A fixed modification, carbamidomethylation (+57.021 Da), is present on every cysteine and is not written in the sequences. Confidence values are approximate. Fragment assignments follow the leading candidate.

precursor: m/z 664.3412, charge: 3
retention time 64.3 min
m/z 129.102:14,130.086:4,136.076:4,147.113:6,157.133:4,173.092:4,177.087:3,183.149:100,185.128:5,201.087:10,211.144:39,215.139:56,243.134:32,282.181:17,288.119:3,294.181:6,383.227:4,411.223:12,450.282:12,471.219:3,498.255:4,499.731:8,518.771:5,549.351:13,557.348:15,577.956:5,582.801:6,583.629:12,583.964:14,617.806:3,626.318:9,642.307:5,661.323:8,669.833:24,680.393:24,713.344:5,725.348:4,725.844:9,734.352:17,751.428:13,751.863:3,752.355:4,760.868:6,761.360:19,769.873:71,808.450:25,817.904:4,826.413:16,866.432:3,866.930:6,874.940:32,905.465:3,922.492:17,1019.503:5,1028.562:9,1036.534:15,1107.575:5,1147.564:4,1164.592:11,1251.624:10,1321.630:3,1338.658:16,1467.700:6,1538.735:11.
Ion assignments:
147.113,y1
294.181,y2
450.282,y3
549.351,y4
680.393,y5
751.428,y6
808.450,y7
922.492,y8
1036.534,y9
518.771,y9^2
1107.575,y10
1164.592,y11
582.801,y11^2
1251.624,y12
626.318,y12^2
1338.658,y13
669.833,y13^2
1467.700,y14
734.352,y14^2
1538.735,y15
769.873,y15^2
826.413,y16^2
874.940,y17^2
583.629,y17^3
243.134,b2
129.102,y1-H2O
130.086,y1-NH3
905.465,y8-NH3
1019.503,y9-NH3
1147.564,y11-NH3
617.806,y12-NH3^2
1321.630,y13-NH3
661.323,y13-NH3^2
725.348,y14-H2O^2
725.844,y14-NH3^2
760.868,y15-H2O^2
761.360,y15-NH3^2
817.904,y16-NH3^2
866.432,b9-H2O
215.139,a2
157.133,internal-IA-CO
173.092,internal-AE-CO
183.149,internal-PI-CO
185.128,internal-IA
201.087,internal-AE
211.144,internal-PI
282.181,internal-PIA
288.119,internal-AES
411.223,internal-EPIA
498.255,internal-PIAES
583.964,y17^3 isotope
Matches:
* LEPIAESSGANNGAMVRFK, 0.99
Modifications: none; Precursor error: +3.8 ppm; Intensity explained: 91%; Backbone bonds with an ion: 17 of 18; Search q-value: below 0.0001; Source protein: Nucleoporin SEH1 (LOC113505304, A0A7E5WSG7); Residues: 273-291; Protein's organism: Trichoplusia ni; Stretches of unproven order: L1-E2

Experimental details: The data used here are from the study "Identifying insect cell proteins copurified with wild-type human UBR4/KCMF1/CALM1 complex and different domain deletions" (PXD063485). Source organism: Trichoplusia ni. Conditions of this sample: strain: High Five cells; material: purified recombinant human UBR4/KCMF1/CALM1 complex with copurified insect proteins; extract: HisTrap affinity and size-exclusion purification. The digest was prepared with trypsin. Fragmentation: HCD; instrument: Orbitrap Exploris 480.